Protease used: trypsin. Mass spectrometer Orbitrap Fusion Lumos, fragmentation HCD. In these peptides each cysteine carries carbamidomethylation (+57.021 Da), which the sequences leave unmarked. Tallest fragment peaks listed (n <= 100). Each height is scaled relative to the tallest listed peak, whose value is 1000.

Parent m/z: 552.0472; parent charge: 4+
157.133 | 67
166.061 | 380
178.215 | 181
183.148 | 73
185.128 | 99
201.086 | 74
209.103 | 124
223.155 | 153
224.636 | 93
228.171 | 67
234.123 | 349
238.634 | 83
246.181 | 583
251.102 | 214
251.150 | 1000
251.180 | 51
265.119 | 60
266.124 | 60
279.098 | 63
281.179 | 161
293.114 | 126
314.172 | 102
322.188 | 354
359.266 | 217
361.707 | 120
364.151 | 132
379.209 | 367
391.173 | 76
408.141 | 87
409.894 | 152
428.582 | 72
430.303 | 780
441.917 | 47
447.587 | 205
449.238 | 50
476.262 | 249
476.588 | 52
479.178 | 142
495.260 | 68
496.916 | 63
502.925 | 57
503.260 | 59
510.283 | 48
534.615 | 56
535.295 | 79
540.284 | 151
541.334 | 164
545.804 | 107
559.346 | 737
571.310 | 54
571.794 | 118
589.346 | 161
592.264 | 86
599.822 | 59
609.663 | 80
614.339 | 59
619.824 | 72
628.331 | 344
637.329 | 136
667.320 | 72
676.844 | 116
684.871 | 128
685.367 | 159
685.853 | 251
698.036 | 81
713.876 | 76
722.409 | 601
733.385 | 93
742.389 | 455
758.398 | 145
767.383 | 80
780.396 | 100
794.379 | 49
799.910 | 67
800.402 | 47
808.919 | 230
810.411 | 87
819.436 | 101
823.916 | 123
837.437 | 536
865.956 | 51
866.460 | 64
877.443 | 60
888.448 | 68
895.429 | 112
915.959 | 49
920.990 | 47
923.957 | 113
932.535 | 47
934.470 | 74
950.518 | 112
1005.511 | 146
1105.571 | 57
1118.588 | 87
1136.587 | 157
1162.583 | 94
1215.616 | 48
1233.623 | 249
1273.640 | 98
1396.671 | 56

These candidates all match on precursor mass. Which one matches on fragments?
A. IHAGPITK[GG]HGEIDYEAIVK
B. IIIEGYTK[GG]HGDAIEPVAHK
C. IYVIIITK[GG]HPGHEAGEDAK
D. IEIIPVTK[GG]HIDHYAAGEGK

It's A: IHAGPITK[GG]HGEIDYEAIVK.

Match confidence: 99%
Identified fragments:
mz,ion
157.133,internal AI-CO
185.128,internal AI
201.086,internal EA
209.103,internal HA
223.155,a2
228.171,y2-H2O
238.634,b5 2+
246.181,y2
251.102,internal DY-CO
251.150,b2
265.119,internal YE-CO
266.124,internal HAG
279.098,internal DY
293.114,internal YE
314.172,internal EAI
322.188,b3
359.266,y3
361.707,y6 2+
364.151,internal YEA
379.209,b4
408.141,internal DYE
430.303,y4
476.262,b5
479.178,internal DYEA
495.260,b13 3+
535.295,b9 2+
540.284,y9 2+
541.334,y5-H2O
559.346,y5
589.346,b6
609.663,y15 3+
619.824,b11-NH3 2+
628.331,b11 2+
637.329,y11 2+
684.871,b12 2+
685.367,b12 2+ iso1
698.036,y18 3+
722.409,y6
733.385,b13-H2O 2+
742.389,b13 2+
758.398,y12 2+
799.910,y13-H2O 2+
800.402,y13-NH3 2+
808.919,y13 2+
819.436,y7-H2O
823.916,b14 2+
837.437,y7
888.448,b15 2+
923.957,b16 2+
932.535,b8
950.518,y8
1136.587,y10
1273.640,y11